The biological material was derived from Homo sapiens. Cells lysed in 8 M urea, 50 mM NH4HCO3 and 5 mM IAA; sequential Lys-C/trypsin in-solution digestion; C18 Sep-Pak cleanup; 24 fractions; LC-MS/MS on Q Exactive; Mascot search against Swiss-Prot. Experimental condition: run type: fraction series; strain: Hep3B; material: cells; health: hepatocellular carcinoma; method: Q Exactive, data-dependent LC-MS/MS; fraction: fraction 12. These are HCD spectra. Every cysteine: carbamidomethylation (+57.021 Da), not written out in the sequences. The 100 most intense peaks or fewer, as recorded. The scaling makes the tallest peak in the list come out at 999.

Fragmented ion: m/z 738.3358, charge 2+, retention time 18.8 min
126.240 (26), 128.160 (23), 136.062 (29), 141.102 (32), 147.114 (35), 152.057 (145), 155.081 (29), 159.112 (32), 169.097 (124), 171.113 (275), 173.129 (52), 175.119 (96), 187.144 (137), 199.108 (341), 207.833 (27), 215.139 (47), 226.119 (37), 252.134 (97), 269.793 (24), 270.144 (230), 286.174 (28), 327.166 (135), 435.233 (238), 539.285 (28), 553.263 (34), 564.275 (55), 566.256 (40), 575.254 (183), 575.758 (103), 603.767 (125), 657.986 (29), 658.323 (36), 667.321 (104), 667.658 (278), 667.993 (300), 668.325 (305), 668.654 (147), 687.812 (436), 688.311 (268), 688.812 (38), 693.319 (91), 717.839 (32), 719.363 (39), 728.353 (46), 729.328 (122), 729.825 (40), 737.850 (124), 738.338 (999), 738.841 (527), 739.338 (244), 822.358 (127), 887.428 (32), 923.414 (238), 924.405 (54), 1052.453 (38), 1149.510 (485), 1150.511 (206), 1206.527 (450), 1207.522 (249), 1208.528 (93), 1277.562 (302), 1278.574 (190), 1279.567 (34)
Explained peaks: {"175.119": "y1", "435.233": "y3", "564.275": "y4", "693.319": "y5", "822.358": "y6", "923.414": "y7", "1052.453": "y8", "1149.510": "y9", "575.254": "y9++", "1206.527": "y10", "603.767": "y10++", "1277.562": "y11", "687.812": "y12++", "199.108": "b2", "270.144": "b3", "327.166": "b4", "553.263": "b6", "566.256": "y9-H2O++", "252.134": "b3-H2O", "171.113": "a2", "729.328": "p-H2O++", "738.338": "p++", "141.102": "internal-PA-CO", "155.081": "internal-GP", "169.097": "internal-PA", "226.119": "internal-PAG", "575.758": "y9++ M+1", "688.311": "y12++ M+1", "688.812": "y12++ M+2", "729.825": "p-H2O++ M+1", "738.841": "p++ M+1", "739.338": "p++ M+2", "1150.511": "y9 M+1", "1207.522": "y10 M+1", "1208.528": "y10 M+2", "1278.574": "y11 M+1", "1279.567": "y11 M+2"}
Interpretation: TPAGPETEEEPYR (confidence 0.99)
Modified residues: none; Formula: C63H94N16O25; Precursor error: -0.4 ppm; Backbone bonds with an ion: 11 of 12; Protein match: Metaxin-1 (MTX1, Q13505); Residues: 404-416; Neutral mass: 1474.657 Da